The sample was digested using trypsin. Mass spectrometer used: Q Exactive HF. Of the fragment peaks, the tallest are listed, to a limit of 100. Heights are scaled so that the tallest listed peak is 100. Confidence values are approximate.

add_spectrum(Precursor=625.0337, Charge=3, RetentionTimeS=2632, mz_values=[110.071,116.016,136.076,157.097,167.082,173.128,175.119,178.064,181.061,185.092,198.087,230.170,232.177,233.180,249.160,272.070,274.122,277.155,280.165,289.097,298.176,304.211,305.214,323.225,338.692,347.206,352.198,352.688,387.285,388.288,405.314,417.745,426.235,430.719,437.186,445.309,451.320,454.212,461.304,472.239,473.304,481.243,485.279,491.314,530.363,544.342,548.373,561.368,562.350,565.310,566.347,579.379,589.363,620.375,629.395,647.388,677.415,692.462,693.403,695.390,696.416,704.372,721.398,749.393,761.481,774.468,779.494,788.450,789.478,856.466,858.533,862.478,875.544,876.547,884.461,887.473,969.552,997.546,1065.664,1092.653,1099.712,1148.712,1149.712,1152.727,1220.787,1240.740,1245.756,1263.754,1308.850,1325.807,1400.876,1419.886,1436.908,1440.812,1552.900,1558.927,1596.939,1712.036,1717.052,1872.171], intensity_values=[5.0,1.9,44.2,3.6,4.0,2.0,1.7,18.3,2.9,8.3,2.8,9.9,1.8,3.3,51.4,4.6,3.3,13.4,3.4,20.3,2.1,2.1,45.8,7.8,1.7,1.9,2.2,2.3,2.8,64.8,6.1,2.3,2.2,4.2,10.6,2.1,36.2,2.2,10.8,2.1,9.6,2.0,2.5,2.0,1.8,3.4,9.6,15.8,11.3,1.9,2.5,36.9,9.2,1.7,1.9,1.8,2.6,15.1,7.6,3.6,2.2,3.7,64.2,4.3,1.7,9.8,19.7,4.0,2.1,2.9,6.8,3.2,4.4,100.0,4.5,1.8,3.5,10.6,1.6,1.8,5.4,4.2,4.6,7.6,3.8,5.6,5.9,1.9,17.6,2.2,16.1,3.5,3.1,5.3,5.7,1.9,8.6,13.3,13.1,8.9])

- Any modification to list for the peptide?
  Yes, this peptide carries carbamidomethylation on C3, a TMTpro tag on K5 and a TMTpro tag on K10.

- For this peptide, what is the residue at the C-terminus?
  Lysine, written K.

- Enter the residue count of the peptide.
  Residue count: 10.

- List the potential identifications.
  1. YIC(cam)QK(tmtpro)PSIQK(tmtpro): very high

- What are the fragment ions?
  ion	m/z
imm Y	136.076
internal-PS-CO	157.097
internal-PS-H2O	167.082
internal-PS	185.092
a2	249.160
internal-IC(cam)	274.122
b2	277.155
internal-PSI-H2O	280.165
internal-C(cam)Q	289.097
internal-PSI	298.176
intact tag	305.214
internal-PSIQ	426.235
b3	437.186
y1	451.320
internal-K(tmtpro)P	530.363
y2-H2O	561.368
y2-NH3	562.350
y2	579.379
y3	692.462
internal-C(cam)QK(tmtpro)	721.398
y4-H2O	761.481
y4	779.494
y5-H2O	858.533
y5	876.547
a5	969.552
b5	997.546
y6	1308.850
y7-NH3	1419.886
y7	1436.908
y8	1596.939